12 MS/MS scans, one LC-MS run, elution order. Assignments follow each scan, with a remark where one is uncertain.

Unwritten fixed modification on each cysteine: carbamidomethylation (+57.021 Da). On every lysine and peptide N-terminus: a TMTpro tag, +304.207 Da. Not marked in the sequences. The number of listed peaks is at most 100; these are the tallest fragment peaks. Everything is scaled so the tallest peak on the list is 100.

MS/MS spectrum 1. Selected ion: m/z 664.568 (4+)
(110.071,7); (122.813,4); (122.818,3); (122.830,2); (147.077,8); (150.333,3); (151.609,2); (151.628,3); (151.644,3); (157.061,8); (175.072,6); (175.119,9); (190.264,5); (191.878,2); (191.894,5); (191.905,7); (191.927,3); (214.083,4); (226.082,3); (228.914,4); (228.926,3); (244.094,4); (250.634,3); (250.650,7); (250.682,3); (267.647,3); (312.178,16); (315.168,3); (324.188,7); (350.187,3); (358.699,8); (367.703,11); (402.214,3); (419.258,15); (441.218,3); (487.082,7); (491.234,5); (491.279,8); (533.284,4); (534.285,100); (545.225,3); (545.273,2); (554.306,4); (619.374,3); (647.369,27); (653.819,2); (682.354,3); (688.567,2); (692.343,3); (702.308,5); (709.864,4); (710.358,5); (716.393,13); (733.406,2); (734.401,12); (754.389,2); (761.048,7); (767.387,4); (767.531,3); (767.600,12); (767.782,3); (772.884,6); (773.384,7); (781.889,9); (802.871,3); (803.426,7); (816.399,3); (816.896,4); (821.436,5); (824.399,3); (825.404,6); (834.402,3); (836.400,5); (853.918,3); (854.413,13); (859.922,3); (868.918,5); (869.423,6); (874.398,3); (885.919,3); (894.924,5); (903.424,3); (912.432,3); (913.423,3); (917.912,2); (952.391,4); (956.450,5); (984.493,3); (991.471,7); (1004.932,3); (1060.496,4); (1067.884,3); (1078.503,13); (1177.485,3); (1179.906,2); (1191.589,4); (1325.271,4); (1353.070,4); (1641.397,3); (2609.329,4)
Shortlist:
  NDLSSSSGSLNLSHGSS(+79.97)SLEHR, probability 50%
  NDLSSSSGSLNLSHGSSS(+79.97)LEHR, probability 40%
  NDLSSSSGSLNLSHGS(+79.97)SSLEHR, probability 10%
The doubt is over which residue is modified.
Peak identities for the leading candidate: Imm-H = 110.071, int. SS-CO = 147.077, int. SS-H2O = 157.061, int. SS = 175.072, y1+ = 175.119, y2+ = 312.178, int. SLN = 315.168, b1+ = 419.258, y3+ = 441.218, b2+ = 534.285, y9++ = 545.225, y4+ = 554.306, a3+ = 619.374, b3+ = 647.369, y12++ = 702.308, y13-H3PO4++ = 709.864, y6-H3PO4+ = 710.358, b4-H2O+ = 716.393, b4+ = 734.401, y15-H3PO4++ = 781.889, b5-H2O+ = 803.426, b5+ = 821.436, y16-H3PO4++ = 825.404, y8-H3PO4+ = 854.413, y17-H3PO4++ = 868.918, y17-H3PO4++ M+1 = 869.423, y16++ = 874.398, y18-H3PO4++ = 912.432, y17++ = 917.912, y8+ = 952.391, y9-H3PO4+ = 991.471, y10-H3PO4+ = 1078.503, y11-H3PO4+ = 1191.589

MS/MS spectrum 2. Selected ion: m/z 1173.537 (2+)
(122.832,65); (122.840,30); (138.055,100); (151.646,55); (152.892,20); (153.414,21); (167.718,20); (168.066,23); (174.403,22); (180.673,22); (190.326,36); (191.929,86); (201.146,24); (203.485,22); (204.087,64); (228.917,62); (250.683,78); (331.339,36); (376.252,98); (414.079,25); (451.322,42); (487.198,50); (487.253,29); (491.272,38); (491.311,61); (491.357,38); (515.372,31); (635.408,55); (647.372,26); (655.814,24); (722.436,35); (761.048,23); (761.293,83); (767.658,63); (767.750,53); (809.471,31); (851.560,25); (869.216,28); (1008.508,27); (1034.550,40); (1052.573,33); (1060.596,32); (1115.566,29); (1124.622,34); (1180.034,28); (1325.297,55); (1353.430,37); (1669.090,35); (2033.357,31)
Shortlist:
  APSSSS(+79.97)PGS(+79.97)PM(+15.99)ASSPSK, probability 35%
  APSSS(+79.97)SPGS(+79.97)PM(+15.99)ASSPSK, probability 30%
  APSSS(+79.97)S(+79.97)PGSPM(+15.99)ASSPSK, probability 25%
The doubt is over which residue is modified.
Peak identities for the leading candidate: b1+ = 376.252, y1+ = 451.322, y3+ = 635.408, b4+ = 647.372, y4+ = 722.436, y5+ = 809.471, y8-CH4SO+ = 1060.596

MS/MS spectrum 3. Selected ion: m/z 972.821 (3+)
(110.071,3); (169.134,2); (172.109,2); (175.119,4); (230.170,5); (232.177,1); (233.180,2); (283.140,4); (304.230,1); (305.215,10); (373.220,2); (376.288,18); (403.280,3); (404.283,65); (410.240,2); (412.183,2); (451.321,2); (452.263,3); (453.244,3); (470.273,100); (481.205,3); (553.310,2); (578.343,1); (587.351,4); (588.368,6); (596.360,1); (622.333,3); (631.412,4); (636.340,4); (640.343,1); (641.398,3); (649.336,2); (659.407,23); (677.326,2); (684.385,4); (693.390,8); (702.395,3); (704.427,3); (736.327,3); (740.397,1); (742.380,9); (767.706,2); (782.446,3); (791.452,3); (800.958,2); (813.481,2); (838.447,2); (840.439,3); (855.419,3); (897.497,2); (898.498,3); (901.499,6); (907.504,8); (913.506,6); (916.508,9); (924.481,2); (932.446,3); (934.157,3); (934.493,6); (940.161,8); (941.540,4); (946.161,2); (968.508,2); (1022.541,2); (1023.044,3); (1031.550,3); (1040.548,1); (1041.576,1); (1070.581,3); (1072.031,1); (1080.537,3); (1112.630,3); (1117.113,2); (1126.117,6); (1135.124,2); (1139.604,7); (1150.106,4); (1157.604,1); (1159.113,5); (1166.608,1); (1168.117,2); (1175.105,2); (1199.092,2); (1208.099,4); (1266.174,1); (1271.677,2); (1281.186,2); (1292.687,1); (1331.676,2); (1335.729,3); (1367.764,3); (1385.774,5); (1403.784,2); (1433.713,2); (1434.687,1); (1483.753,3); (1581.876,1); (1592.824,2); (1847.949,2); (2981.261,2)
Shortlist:
  VPSAPGQES(+79.97)PVPDTKST(+79.97)PPTR, probability 90%
  VPSAPGQES(+79.97)PVPDTKS(+79.97)TPPTR, probability 5%
The doubt is over which residue is modified.
Mods: phosphorylation on S9 and phosphorylation on T17 | Theoretical neutral mass: 2915.4328 Da
Peak identities for the leading candidate: y1+ = 175.119, int. PGQ = 283.140, cleaved tag = 305.215, y3+ = 373.220, a1+ = 376.288, b1+ = 404.283, int. PGQE = 412.183, y4-H2O+ = 452.263, y4-NH3+ = 453.244, y4+ = 470.273, y5-H3PO4+ = 553.310, y8-H3PO4++ = 587.351, b3+ = 588.368, a4+ = 631.412, y8++ = 636.340, y6-H3PO4+ = 640.343, b4-H2O+ = 641.398, b4+ = 659.407, y10-H3PO4++ = 693.390, y10++ = 742.380, y12-H3PO4++ = 791.452, b6+ = 813.481, y12++ = 840.439, p-H3PO4+++ = 940.161, b7+ = 941.540, b8+ = 1070.581, y17-H3PO4++ = 1080.537, b9-H3PO4+ = 1139.604, b17-H3PO4++ = 1175.105, y20-H3PO4++ = 1208.099, y8+ = 1271.677, b11-H3PO4+ = 1335.729, y10-H3PO4+ = 1385.774, b11+ = 1433.713, y10+ = 1483.753

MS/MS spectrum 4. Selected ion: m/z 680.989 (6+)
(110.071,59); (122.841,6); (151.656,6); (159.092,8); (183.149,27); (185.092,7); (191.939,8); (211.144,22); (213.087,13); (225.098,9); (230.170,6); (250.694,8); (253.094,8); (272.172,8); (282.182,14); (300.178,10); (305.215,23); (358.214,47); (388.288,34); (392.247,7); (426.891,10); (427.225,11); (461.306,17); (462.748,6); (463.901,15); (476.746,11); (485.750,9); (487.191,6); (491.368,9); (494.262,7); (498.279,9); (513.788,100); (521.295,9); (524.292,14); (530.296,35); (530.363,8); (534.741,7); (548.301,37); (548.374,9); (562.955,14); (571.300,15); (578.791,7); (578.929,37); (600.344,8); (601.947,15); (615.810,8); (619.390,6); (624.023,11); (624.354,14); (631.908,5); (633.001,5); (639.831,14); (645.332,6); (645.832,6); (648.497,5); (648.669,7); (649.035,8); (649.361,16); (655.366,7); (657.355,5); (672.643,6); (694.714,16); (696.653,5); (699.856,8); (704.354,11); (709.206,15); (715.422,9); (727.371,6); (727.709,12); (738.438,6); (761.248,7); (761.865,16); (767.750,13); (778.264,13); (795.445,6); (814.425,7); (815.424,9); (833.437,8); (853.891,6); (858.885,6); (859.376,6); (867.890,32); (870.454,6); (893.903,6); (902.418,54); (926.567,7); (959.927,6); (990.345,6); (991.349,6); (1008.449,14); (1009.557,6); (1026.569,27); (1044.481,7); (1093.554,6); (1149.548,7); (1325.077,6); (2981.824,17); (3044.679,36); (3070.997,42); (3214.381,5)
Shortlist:
  SSS(+79.97)PTSHWKPLAPDPS(+79.97)DDEHDPVDSISRPR, probability 70%
  SS(+79.97)SPTSHWKPLAPDPS(+79.97)DDEHDPVDSISRPR, probability 20%
The doubt is over which residue is modified.
Peak identities for the leading candidate: Imm-H = 110.071, Imm-W = 159.092, y2+ = 272.172, int. PLA = 282.182, cleaved tag = 305.215, y6++ = 358.214, b1+ = 392.247, y11+++ = 426.891, y11+++ M+1 = 427.225, b7-H3PO4++ = 485.750, int. PLAPD = 494.262, y4-NH3+ = 498.279, y9++ = 513.788, b7++ = 534.741, b3-H3PO4+ = 548.301, b9+++ = 562.955, y10++ = 571.300, b8-H3PO4++ = 578.791, b11+++ = 633.001, y11++ = 639.831, y12++ = 704.354, y6+ = 715.422, b14+++ = 727.371, b14+++ M+1 = 727.709, y13++ = 761.865, b6-H3PO4+ = 833.437, y15-H3PO4++ = 853.891, y16-H3PO4++ = 902.418, y17-H3PO4++ = 959.927, y18-H3PO4++ = 1008.449, y9+ = 1026.569

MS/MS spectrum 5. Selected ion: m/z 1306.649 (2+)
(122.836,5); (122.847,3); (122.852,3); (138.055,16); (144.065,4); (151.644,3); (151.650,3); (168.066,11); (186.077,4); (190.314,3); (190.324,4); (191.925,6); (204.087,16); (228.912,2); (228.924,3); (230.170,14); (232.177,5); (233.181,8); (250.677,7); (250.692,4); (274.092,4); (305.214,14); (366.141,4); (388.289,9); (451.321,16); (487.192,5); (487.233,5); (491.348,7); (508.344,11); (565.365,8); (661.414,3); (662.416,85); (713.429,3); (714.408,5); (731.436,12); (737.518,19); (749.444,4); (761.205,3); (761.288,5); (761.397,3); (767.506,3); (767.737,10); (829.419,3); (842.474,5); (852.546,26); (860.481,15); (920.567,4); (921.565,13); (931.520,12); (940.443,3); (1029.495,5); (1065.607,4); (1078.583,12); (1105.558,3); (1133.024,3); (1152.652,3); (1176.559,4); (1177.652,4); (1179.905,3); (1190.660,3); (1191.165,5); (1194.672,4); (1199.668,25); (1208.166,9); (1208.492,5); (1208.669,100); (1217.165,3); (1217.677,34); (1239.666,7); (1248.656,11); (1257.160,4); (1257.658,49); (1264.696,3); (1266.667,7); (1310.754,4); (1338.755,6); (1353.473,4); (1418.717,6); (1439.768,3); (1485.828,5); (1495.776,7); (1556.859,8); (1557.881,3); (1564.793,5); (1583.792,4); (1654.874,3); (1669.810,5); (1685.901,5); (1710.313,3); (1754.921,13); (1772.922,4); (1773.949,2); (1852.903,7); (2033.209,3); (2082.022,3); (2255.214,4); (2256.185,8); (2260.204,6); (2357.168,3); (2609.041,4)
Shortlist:
  KDS(+79.97)GSSSVFAES(+79.97)PGGK, probability 95%
Mods: phosphorylation on S3 and phosphorylation on S12 | Theoretical neutral mass: 2611.2754 Da
Peak identities: cleaved tag = 305.214, y1+ = 451.321, y2+ = 508.344, y3+ = 565.365, y4+ = 662.416, y5-H3PO4+ = 731.436, b1+ = 737.518, y5+ = 829.419, b2+ = 852.546, y6-H3PO4+ = 860.481, b3-H3PO4+ = 921.565, y7-H3PO4+ = 931.520, y6-H2O+ = 940.443, y7+ = 1029.495, y8-H3PO4+ = 1078.583, b6-H3PO4+ = 1152.652, y8+ = 1176.559, y9-H3PO4+ = 1177.652, p-H3PO4++ = 1257.658, y10-H3PO4+ = 1264.696, b8-H3PO4+ = 1338.755, b8-H2O+ = 1418.717, b9-H3PO4+ = 1485.828, y13-H3PO4+ = 1495.776, b10-H3PO4+ = 1556.859, b9+ = 1583.792, b11-H3PO4+ = 1685.901, b12-H3PO4+ = 1852.903

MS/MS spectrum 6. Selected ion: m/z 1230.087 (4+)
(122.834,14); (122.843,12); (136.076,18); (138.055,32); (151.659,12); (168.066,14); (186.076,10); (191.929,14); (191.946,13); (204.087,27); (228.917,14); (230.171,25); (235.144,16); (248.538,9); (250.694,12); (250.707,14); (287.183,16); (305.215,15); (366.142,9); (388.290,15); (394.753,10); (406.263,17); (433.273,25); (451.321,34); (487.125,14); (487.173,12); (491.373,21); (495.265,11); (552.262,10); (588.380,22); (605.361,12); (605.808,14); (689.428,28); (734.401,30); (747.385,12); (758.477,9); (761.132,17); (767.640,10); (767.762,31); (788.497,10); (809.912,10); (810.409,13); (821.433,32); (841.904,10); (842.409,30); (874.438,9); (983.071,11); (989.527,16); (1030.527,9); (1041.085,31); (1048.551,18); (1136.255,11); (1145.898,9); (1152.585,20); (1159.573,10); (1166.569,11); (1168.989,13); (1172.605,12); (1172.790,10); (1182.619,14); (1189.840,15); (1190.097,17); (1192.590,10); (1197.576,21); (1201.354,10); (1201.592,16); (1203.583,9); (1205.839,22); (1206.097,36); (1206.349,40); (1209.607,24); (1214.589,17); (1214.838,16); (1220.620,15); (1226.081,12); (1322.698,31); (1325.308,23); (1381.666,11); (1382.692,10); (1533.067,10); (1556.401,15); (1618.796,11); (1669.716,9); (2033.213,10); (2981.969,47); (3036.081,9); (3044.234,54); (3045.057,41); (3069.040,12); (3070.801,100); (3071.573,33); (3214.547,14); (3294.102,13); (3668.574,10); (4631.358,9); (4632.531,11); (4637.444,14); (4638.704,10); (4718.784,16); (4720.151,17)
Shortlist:
  QATESPAYGIPLKDGS(+79.97)EQTDEEAEGPFSDDEM(+15.99)VTHK, probability 60%
  QATESPAYGIPLKDGSEQT(+79.97)DEEAEGPFSDDEM(+15.99)VTHK, probability 30%
The doubt is over which residue is modified.
Peak identities for the leading candidate: Imm-Y = 136.076, cleaved tag = 305.215, y4++ = 394.753, b1+ = 433.273, y1+ = 451.321, y2+ = 588.380, b3+ = 605.361, y3+ = 689.428, b4+ = 734.401, y4+ = 788.497, y12-CH4SO++ = 809.912, y12-CH4SO++ M+1 = 810.409, b5+ = 821.433, y12++ = 841.904, b13++ = 983.071, b7+ = 989.527, b8+ = 1152.585, b9-NH3+ = 1192.590, b9+ = 1209.607, b10+ = 1322.698, y9+ = 1381.666

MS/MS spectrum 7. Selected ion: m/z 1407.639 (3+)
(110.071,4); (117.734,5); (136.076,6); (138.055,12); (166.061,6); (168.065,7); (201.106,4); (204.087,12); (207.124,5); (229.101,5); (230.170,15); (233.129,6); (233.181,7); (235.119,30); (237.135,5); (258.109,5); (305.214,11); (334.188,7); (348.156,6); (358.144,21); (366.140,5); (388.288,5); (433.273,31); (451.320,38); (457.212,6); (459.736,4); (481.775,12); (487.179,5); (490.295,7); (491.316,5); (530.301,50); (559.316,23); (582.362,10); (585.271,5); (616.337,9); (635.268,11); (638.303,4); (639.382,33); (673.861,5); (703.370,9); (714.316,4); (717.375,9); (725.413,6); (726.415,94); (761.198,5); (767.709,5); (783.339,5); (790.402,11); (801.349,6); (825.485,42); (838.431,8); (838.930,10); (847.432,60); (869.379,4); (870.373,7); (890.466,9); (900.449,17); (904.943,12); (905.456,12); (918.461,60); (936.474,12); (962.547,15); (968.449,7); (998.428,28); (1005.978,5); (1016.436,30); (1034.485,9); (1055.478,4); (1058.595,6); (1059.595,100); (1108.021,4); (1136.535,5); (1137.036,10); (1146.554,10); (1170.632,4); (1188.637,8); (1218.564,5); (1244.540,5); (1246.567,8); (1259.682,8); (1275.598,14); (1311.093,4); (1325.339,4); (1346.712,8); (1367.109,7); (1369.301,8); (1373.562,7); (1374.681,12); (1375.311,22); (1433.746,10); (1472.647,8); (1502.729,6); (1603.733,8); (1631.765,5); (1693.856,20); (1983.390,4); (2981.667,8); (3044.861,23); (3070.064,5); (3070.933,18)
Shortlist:
  QGS(+79.97)GSSQPMEVQEGYGFGSDDPYSSAEPHVSGMK, probability 99%
Mods: phosphorylation on S3 | Theoretical neutral mass: 4219.8637 Da
Peak identities: Imm-H = 110.071, Imm-Y = 136.076, int. PM-CO = 201.106, int. PH-CO = 207.124, int. PM = 229.101, int. PH = 235.119, int. HV = 237.135, int. QE = 258.109, cleaved tag = 305.214, int. PHV = 334.188, int. PYS = 348.156, int. PME = 358.144, b1+ = 433.273, y1+ = 451.320, int. PMEV = 457.212, y6++ = 481.775, b2+ = 490.295, y7++ = 530.301, b3-H3PO4+ = 559.316, y2+ = 582.362, int. PMEVQ = 585.271, b4-H3PO4+ = 616.337, int. PYSSAE = 635.268, y3+ = 639.382, y10++ = 673.861, b5-H3PO4+ = 703.370, b4+ = 714.316, y11++ = 717.375, y4+ = 726.415, b5-H2O+ = 783.339, b6-H3PO4+ = 790.402, b5+ = 801.349, y5+ = 825.485, y13-H2O++ = 838.431, y13-H2O++ M+1 = 838.930, y13++ = 847.432, b6-H2O+ = 870.373, y14++ = 904.943, b7-H3PO4+ = 918.461, y6+ = 962.547, b7-H2O+ = 998.428, y16++ = 1005.978, b7+ = 1016.436, y17++ = 1034.485, y7+ = 1059.595, y18++ = 1108.021, y19++ = 1136.535, y19++ M+1 = 1137.036, b9-H3PO4+ = 1146.554, y8-H2O+ = 1170.632, y8+ = 1188.637, b9+ = 1244.540, y21++ = 1246.567, y9+ = 1259.682, b10-H3PO4+ = 1275.598, y22++ = 1311.093, y10+ = 1346.712, b10+ = 1373.562, y11+ = 1433.746, b11+ = 1472.647, b12-H3PO4+ = 1502.729, b13-H3PO4+ = 1631.765, y13+ = 1693.856

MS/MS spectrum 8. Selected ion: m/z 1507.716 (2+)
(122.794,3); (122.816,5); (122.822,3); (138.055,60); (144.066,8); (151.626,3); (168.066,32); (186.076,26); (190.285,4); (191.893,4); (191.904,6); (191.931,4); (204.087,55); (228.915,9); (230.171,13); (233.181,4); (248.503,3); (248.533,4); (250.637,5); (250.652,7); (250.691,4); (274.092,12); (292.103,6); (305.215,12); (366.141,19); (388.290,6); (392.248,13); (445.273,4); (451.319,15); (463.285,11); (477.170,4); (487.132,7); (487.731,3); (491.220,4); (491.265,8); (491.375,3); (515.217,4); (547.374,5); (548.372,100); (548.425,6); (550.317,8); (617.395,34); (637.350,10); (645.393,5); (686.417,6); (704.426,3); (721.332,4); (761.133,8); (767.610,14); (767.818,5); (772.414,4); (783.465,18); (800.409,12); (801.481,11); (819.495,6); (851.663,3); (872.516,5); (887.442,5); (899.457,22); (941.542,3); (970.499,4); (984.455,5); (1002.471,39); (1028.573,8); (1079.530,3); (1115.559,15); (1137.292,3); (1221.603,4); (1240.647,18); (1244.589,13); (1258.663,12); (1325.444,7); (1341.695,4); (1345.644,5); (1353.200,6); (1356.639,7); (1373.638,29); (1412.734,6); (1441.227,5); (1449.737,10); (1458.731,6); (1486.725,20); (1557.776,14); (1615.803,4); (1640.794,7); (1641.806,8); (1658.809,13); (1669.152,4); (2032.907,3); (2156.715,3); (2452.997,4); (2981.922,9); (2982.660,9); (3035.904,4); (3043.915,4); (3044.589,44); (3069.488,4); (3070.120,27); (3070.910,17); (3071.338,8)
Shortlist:
  SASSYSDIEEIATPDSSAPSS(+79.97)PK, probability 98%
Mods: phosphorylation on S21 | Theoretical neutral mass: 3013.4302 Da
Peak identities: cleaved tag = 305.215, b1+ = 392.248, b2-H2O+ = 445.273, y1+ = 451.319, b2+ = 463.285, y2+ = 548.372, b3+ = 550.317, y3-H3PO4+ = 617.395, b4+ = 637.350, y4-H3PO4+ = 704.426, y13-H3PO4++ = 772.414, b5+ = 800.409, y5-H3PO4+ = 801.481, y6-H3PO4+ = 872.516, b6+ = 887.442, y5+ = 899.457, y6+ = 970.499, b7-H2O+ = 984.455, b7+ = 1002.471, b8+ = 1115.559, b9+ = 1244.589, y10-H3PO4+ = 1258.663, a10+ = 1345.644, y10+ = 1356.639, b10+ = 1373.638, p-H3PO4++ = 1458.731, b11+ = 1486.725, b12+ = 1557.776, b13-H2O+ = 1640.794, y13+ = 1641.806, b13+ = 1658.809

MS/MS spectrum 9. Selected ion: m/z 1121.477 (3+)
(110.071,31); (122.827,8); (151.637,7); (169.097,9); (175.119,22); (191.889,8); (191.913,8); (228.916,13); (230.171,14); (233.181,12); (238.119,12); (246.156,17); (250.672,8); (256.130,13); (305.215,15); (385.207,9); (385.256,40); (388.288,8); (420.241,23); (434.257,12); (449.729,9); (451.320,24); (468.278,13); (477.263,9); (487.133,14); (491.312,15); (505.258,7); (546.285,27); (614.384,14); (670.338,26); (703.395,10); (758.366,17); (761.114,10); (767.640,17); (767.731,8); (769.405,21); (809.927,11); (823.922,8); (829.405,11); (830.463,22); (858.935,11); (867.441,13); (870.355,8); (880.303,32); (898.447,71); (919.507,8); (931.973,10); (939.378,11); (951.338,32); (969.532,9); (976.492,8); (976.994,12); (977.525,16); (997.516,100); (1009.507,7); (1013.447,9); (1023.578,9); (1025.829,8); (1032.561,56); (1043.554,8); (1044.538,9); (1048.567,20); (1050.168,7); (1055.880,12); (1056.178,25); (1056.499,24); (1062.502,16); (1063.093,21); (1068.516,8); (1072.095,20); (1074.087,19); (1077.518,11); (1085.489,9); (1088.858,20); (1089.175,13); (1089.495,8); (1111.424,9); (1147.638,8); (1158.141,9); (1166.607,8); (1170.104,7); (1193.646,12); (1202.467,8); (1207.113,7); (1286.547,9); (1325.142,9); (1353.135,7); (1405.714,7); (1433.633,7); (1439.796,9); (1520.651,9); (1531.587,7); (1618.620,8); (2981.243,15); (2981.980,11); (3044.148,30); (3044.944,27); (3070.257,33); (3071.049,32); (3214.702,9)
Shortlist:
  YSDVEVPASVTGHSFASDGDS(+79.97)GTCS(+79.97)PLR, probability 90%
  YSDVEVPASVTGHSFASDGDS(+79.97)GT(+79.97)CSPLR, probability 5%
The doubt is over which residue is modified.
Mods: phosphorylation on S21 and phosphorylation on S25 | Theoretical neutral mass: 3361.4172 Da
Peak identities for the leading candidate: Imm-H = 110.071, y1+ = 175.119, int. PAS-H2O = 238.119, int. PAS = 256.130, cleaved tag = 305.215, y3+ = 385.256, b1+ = 468.278, b3+ = 670.338, b4+ = 769.405, b13++ = 823.922, b14++ = 867.441, y7+ = 870.355, b5+ = 898.447, b15-H2O++ = 931.973, y8-H3PO4+ = 939.378, b16++ = 976.492, b16++ M+1 = 976.994, b6+ = 997.516, b18-H2O++ = 1068.516, b18++ = 1077.518, y10-H3PO4+ = 1111.424, y14-H3PO4+ = 1531.587, y15-H3PO4+ = 1618.620

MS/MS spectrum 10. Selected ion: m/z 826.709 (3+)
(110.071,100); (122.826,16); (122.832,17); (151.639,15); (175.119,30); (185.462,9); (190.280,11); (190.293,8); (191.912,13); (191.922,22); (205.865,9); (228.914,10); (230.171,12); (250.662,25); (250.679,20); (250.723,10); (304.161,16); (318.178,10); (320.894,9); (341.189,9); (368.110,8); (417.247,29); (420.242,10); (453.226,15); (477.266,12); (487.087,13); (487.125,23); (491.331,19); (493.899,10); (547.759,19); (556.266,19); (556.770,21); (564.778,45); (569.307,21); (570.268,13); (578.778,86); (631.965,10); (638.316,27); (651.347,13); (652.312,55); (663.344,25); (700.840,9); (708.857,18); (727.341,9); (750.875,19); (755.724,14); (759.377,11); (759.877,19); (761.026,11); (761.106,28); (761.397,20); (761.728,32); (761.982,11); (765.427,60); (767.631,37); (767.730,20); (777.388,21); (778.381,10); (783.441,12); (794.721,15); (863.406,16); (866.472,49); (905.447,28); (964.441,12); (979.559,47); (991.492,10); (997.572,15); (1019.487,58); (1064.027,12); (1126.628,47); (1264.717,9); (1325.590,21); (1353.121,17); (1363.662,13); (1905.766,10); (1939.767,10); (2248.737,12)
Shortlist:
  DGWNQNHFIT(+79.97)PVS(+79.97)TLER, probability 35%
  DGWNQNHFIT(+79.97)PVST(+79.97)LER, probability 30%
  DGWNQNHFITPVS(+79.97)T(+79.97)LER, probability 30%
The doubt is over which residue is modified.
Peak identities for the leading candidate: Imm-H = 110.071, y1+ = 175.119, y2+ = 304.161, y3+ = 417.247, b1+ = 420.242, b2+ = 477.266, b7-NH3++ = 570.268, b7++ = 578.778, b8++ = 652.312, b3+ = 663.344, b9++ = 708.857, b4-H2O+ = 759.377, b4+ = 777.388, y7-H3PO4+ = 783.441, y7-H2O+ = 863.406, b5+ = 905.447, a6+ = 991.492, b6+ = 1019.487

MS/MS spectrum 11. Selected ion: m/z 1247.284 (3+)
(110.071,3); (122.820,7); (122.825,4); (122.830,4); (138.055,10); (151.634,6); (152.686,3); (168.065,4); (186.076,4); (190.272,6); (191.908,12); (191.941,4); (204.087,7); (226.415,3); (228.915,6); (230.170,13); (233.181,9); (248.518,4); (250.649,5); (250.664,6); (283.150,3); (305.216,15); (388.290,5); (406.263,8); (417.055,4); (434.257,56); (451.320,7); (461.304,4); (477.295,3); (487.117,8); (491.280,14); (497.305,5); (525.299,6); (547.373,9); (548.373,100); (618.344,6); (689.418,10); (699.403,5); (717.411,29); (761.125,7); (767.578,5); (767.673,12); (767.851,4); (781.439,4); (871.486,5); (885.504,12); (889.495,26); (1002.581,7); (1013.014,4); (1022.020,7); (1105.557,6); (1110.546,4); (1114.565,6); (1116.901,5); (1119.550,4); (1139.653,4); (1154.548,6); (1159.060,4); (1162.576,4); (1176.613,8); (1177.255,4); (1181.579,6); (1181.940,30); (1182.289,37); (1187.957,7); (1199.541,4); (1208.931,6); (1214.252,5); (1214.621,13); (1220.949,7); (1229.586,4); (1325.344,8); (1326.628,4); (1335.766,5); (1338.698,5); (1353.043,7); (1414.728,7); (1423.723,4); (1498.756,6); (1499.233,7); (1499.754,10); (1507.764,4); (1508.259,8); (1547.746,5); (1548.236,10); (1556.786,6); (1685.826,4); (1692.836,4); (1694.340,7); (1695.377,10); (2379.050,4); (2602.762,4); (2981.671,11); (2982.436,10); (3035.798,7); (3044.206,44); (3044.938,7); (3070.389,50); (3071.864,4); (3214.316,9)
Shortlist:
  EPSVPAPCAVSAAFERS(+79.97)PS(+79.97)PVHLPEDPK, probability 60%
  EPSVPAPCAVS(+79.97)AAFERSPS(+79.97)PVHLPEDPK, probability 25%
  EPSVPAPCAVS(+79.97)AAFERS(+79.97)PSPVHLPEDPK, probability 5%
The doubt is over which residue is modified.
Peak identities for the leading candidate: Imm-H = 110.071, cleaved tag = 305.216, a1+ = 406.263, b1+ = 434.257, y1+ = 451.320, y2+ = 548.373, b3+ = 618.344, a4+ = 689.418, b4-H2O+ = 699.403, b4+ = 717.411, y5-H2O+ = 871.486, b6+ = 885.504, y5+ = 889.495, y6+ = 1002.581, b17-H3PO4++ = 1022.020, y7+ = 1139.653, p-H3PO4+++ = 1214.621, y9+ = 1335.766, b26-H3PO4++ = 1547.746, b26-H3PO4++ M+1 = 1548.236

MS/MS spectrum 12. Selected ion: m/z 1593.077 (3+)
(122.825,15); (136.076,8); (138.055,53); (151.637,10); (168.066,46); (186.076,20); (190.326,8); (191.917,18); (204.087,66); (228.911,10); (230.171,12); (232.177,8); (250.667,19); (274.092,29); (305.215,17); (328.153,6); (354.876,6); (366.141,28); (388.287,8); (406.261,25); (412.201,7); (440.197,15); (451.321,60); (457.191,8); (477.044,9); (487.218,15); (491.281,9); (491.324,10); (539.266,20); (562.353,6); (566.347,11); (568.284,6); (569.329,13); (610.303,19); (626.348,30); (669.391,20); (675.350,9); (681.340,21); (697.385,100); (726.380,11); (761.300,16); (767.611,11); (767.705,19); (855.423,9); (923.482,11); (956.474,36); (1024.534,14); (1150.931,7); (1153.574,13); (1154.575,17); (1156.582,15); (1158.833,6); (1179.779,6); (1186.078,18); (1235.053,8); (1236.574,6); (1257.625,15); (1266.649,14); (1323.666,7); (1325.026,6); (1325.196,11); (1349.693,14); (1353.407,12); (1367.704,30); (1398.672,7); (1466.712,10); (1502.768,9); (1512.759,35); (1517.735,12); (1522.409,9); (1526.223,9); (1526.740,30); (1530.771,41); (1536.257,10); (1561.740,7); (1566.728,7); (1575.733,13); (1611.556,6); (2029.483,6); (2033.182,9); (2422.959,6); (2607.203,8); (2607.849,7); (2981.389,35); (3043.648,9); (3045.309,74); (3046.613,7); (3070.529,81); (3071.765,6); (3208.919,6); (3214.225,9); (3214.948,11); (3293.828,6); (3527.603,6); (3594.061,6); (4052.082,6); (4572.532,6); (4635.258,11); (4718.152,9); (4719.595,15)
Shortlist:
  TYGAPETELTYPPNMVAAPLAEEEHVS(+79.97)S(+79.97)ATSITECDK, probability 95%
Mods: phosphorylation on S27 and phosphorylation on S28 | Theoretical neutral mass: 4776.1762 Da
Peak identities: Imm-Y = 136.076, cleaved tag = 305.215, int. PET = 328.153, b1+ = 406.261, int. PPNM = 440.197, y1+ = 451.321, int. PETE = 457.191, int. PPNMV = 539.266, y2+ = 566.347, b2+ = 569.329, int. PPNMVA = 610.303, b3+ = 626.348, a4+ = 669.391, b4+ = 697.385, y3+ = 726.380, y4+ = 855.423, b6+ = 923.482, y5+ = 956.474, b7+ = 1024.534, b8+ = 1153.574, b8+ M+1 = 1154.575, y7+ = 1156.582, y19-H3PO4++ = 1235.053, y8+ = 1257.625, b9+ = 1266.649, b10-H2O+ = 1349.693, b10+ = 1367.704, a11+ = 1502.768, b11-H2O+ = 1512.759, b11+ = 1530.771

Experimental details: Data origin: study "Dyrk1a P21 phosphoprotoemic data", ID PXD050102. Sample from Mus musculus. Sample conditions: material: whole brain; time: postnatal day 21; extract: phosphopeptide immunoaffinity enrichment. Enzyme used for proteolysis: trypsin. For these measurements the instrument was Orbitrap Fusion and fragmentation was done by HCD.